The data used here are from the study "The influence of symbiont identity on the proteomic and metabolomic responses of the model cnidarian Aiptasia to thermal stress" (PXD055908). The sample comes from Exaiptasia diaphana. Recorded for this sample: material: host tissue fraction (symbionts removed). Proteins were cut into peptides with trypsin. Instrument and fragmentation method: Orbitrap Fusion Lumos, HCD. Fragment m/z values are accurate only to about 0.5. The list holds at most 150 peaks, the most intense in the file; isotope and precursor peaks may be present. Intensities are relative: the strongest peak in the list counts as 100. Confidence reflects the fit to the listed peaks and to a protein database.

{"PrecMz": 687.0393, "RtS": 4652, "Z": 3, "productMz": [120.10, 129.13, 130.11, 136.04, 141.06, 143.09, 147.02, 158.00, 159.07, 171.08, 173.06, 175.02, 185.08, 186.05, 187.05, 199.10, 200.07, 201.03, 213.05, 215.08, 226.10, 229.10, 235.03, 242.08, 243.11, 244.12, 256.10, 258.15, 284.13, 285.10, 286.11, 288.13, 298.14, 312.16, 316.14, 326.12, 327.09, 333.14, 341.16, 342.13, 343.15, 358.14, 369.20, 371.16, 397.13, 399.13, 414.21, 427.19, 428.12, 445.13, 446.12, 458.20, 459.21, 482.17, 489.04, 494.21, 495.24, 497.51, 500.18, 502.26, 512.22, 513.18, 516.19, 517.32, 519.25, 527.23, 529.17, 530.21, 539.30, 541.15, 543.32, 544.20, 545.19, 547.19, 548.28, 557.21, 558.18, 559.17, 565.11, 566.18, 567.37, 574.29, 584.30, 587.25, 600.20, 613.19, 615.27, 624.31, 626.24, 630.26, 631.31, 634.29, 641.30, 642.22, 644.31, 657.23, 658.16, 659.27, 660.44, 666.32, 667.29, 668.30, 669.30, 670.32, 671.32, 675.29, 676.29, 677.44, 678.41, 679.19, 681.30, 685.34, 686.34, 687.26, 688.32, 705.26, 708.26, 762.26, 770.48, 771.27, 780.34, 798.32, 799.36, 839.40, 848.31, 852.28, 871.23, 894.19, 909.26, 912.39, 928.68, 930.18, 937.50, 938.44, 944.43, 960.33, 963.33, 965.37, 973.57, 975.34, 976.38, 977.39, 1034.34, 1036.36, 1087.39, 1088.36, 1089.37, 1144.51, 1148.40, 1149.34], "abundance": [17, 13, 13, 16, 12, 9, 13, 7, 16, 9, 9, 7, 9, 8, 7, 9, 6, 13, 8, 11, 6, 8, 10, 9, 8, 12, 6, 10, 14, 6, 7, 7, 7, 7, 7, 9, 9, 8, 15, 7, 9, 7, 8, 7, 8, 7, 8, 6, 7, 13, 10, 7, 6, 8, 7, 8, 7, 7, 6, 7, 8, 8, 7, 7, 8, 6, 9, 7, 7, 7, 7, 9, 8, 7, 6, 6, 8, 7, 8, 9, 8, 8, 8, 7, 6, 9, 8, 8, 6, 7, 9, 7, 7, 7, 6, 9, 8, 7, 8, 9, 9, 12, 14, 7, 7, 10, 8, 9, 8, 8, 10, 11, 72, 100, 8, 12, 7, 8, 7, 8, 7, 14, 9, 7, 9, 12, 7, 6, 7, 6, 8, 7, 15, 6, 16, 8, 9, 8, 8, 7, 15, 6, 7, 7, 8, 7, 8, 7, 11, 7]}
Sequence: (+57.02)-KGDILTLLNASNKDWWK
How sure: possible, 50%
Runners-up: KGD(+57.02)ILTLLNASNKDWWK - unlikely, 10%; K(+57.02)GDILTLLNASNKDWWK - unlikely, 10%; something else - unlikely, 30%
Assigned peaks for the first candidate: 147.02 is y1+, 158.00 is a1+, 159.07 is imm W, 215.08 is a2+, 333.14 is y2+, 358.14 is b3+, 519.25 is y3+, 584.30 is b5+, 631.31 is y10++, 634.29 is y4+, 762.26 is y5+, 798.32 is b7+, 799.36 is b7+ iso1, 937.50 is y16++, 963.33 is y7+, 1034.34 is y8+, 1148.40 is y9+, 1149.34 is y9+ iso1